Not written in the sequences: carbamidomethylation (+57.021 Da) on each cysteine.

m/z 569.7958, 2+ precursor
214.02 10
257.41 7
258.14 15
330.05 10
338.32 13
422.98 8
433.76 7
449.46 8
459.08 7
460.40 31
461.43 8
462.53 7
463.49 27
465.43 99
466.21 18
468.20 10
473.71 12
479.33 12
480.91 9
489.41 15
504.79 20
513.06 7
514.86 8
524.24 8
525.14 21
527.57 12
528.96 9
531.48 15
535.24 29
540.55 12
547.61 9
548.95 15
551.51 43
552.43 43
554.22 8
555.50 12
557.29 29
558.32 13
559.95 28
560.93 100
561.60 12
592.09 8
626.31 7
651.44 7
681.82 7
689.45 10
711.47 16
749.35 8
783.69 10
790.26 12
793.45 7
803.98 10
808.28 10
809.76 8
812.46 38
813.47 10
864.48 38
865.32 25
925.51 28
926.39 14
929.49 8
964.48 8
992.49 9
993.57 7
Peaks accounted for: y4 at 489.41, y5 at 626.31, y7 at 812.46, y8 at 925.51, y8++ at 463.49, b2 at 214.02, b7 at 749.35, b8 at 864.48, b9 at 992.49, y2-NH3 at 258.14, a9 at 964.48, precursor-H2O++ at 560.93, y7 M+1 at 813.47, b8 M+1 at 865.32, y8 M+1 at 926.39, b9 M+1 at 993.57
Best match: NVLGEHVDQK
Reliability: very high
Modified residues: none
Formula: C48H79N15O17
Calculated mass: 1137.5778 Da
Precursor mass error: -0.7 ppm
Intensity explained: 33%
Bond coverage: 7 of 9
Protein: Alanine--tRNA ligase (KP509_17G026800, A0A8T2SWV6)
Position in protein: 614-623
Observed mass: 1137.577 Da
Residues the ladder does not order: N1-V2, G4-E5

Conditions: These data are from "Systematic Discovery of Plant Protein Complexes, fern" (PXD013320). The sample material stems from Ceratopteris richardii. Recorded for this sample: run type: fraction series; material: frond extract; extract: native extract, size exclusion chromatography. Proteins were subjected to digestion with trypsin. The instrument used was Orbitrap Fusion. Fragments were measured at unit resolution, so match them within 0.5 m/z.